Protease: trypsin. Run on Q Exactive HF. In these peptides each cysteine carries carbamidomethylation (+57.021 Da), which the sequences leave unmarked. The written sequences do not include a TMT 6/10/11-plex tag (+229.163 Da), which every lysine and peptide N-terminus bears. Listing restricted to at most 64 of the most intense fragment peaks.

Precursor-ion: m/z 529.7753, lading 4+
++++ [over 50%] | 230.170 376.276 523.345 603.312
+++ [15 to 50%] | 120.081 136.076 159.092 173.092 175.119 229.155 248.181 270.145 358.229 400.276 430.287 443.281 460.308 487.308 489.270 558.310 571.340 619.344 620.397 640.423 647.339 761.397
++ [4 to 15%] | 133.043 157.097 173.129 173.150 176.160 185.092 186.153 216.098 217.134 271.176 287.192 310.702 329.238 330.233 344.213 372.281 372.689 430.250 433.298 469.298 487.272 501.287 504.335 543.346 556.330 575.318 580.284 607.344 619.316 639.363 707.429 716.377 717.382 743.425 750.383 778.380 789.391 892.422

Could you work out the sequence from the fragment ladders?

For the precursor at m/z 529.7753 in charge state 4+, the neutral mass is 2115.072 Da.

From a start of water plus a proton (19.018), the y ions read from the C-terminal end:
y1 376.276: +357.258 = K(+229.16)
y2 523.345: +147.069 = F
y3 620.397: +97.052 = P
y4 707.429: +87.032 = S
Going from the last y ion to the whole peptide (MH+): 1408.65 = an unresolved gap

b ladder, read from the N-terminal end, beginning with a proton (1.007):
b1 287.192: +286.185 = G with the terminal +229.16
b2 400.276: +113.084 = L/I
b3 487.308: +87.032 = S
b4 647.339: +160.031 = C(+57.02)
b5 778.380: +131.041 = M
b6 892.422: +114.042 = N

From b 892.422, y 707.429 and the neutral mass: 517.24 = an unresolved gap

From these steps alone: GLSCMN<517.24>SPFK. L = Leu or Ile.

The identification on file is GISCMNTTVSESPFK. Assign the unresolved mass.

517.24 Da is TTVSE, whose residues add up to 517.238.
Calculated mass 2115.075 Da; observed 2115.072 Da.

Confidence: firm
Ion assignments:
376.276,y1
523.345,y2
620.397,y3
310.702,y3++
707.429,y4
287.192,b1
400.276,b2
487.308,b3
647.339,b4
778.380,b5
892.422,b6
469.298,b3-H2O
372.281,a2
619.344,a4
750.383,a5
120.081,imm(F)
133.043,imm(C(cam))
230.170,cleaved tag